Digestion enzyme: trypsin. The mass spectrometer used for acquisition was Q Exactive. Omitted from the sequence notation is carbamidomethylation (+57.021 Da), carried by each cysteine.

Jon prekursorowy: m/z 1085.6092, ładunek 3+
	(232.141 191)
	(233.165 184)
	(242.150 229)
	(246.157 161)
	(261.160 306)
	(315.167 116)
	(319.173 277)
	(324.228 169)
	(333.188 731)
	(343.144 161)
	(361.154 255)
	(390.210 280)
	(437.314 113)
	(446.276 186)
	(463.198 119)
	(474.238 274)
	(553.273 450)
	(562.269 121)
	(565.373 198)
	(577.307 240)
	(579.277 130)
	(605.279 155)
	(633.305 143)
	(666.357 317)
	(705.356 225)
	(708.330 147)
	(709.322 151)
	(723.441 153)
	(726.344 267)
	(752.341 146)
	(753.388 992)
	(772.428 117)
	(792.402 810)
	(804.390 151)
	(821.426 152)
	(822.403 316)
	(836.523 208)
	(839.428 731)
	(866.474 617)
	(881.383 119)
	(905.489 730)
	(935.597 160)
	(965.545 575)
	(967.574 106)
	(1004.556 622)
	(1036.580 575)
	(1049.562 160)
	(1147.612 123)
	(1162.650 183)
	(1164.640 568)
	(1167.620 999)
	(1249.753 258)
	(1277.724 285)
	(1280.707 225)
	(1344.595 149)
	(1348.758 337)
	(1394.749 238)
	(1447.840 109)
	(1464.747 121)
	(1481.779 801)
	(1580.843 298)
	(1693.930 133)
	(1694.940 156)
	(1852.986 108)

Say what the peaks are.
ion	m/z
y10	1167.620
y7	792.402
y13	1481.779
b7	839.428
y3	333.188
y8	905.489
y9	1004.556
b7-NH3	822.403
b2	261.160
y14	1580.843
b6	726.344
y5	577.307
y12	1394.749
LQ internal	242.150
y11	1280.707
PIILQ internal	565.373
y4	446.276
a2	233.165
b10	1162.650
IPI internal	324.228
y2	246.157
b9	1049.562
y15+i	1694.940
b7-H2O	821.426
b6-NH3	709.322
b6-H2O	708.330
y15	1693.930
y13-NH3	1464.747
SNI internal	315.167
IPII internal	437.314

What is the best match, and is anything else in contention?
LFYTSNIPIILQSALVSNLYVISQMLSAR
Confidence: 0.90
Not ruled out: -

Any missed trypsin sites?
No site was missed.

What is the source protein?
Protein transport protein Sec61 subunit alpha isoform 1 (Sec61a1, P61620), residues 283 to 311.

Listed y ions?
y2, y3, y4, y5, y7, y8, y9, y10, y11, y12, y13, y14 and y15.

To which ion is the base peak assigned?
What appears at m/z 1167.620 is y10, namely the last 10 residues (YVISQMLSAR), charge 1+.